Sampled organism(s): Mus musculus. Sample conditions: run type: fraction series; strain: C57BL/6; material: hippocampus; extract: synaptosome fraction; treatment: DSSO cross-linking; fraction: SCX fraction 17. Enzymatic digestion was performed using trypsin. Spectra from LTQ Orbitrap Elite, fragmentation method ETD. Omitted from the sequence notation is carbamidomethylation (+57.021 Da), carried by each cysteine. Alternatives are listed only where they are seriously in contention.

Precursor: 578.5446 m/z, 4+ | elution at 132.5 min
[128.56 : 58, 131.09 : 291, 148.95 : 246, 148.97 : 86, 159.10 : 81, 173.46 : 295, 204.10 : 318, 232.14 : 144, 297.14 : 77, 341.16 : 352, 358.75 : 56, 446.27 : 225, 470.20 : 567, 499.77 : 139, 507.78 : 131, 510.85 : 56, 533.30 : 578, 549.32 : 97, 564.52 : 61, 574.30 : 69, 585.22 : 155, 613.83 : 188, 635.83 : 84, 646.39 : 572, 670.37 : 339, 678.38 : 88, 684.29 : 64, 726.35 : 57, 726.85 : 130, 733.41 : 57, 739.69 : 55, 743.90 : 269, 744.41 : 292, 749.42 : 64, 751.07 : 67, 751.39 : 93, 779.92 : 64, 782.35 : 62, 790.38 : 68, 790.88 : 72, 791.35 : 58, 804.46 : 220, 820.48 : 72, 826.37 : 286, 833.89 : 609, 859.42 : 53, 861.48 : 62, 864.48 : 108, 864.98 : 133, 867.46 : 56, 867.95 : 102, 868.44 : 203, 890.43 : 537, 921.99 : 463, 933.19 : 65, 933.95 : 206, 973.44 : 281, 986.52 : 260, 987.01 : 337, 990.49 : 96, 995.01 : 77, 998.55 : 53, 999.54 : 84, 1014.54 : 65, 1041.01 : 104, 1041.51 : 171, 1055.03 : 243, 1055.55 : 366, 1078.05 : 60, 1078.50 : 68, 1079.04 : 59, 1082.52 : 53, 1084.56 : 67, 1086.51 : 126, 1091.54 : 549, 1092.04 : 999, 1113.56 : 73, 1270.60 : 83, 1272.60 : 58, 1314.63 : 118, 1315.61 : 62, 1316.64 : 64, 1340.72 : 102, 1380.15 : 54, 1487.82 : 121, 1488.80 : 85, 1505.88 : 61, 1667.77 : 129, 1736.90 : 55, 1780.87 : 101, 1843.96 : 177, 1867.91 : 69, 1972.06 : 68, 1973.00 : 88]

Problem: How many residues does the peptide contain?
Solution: Number of residues: 22.

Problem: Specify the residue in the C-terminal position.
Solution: Lysine, written K.

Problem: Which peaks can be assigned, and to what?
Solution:
- y5, 549.32
- y8 +ASL, 820.48
- z1 +K, 131.09
- z2 +T, 232.14
- z4 +IT, 446.27
- z5 +S, 533.30
- z6 +L, 646.39
- z7 +S, 733.41
- z8 +A, 804.46
- z9 +G, 861.48
- z10 +H, 998.55
- z10(2+), 499.77
- z11 +D, 1113.56
- z12(2+) +L, 613.83
- z13(2+) +L, 670.37
- z14(2+) +F, 743.90
- z17(2+) +VAA, 864.48
- z18(2+) +D, 921.99
- z19(2+) +E, 986.52
- z20(2+) +H, 1055.03
- c2 +EG, 204.10
- c3 +H, 341.16
- c4 +E, 470.20
- c5 +D, 585.22
- c6 +V, 684.29
- c8 +AA, 826.37
- c9 +F, 973.44
- c10 +L, 1086.51
- c12 +LD, 1314.63
- c13(2+) +H, 726.35
- c15(2+) +GA, 790.38
- c16(2+) +S, 833.89
- c17(2+) +L, 890.43
- c18(2+) +S, 933.95
- c19(2+) +I, 990.49
- c20(2+) +T, 1041.01
- c21(2+) +T, 1091.54
- z10+H, 999.54
- z14+H, 1487.82
- z14(2+) isotope, 744.41
- c15(2+) isotope, 790.88
- z17(2+) isotope, 864.98
- c20(2+) isotope, 1041.51
- c21(2+) isotope, 1092.04

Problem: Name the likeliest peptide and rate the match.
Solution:
1. EGHEDVAAFLLDHGASLSITTK, near certain

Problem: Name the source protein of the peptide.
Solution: Ankyrin-3 (Ank3, G5E8K5), residues 525 to 546.

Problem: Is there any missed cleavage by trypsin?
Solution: No, none.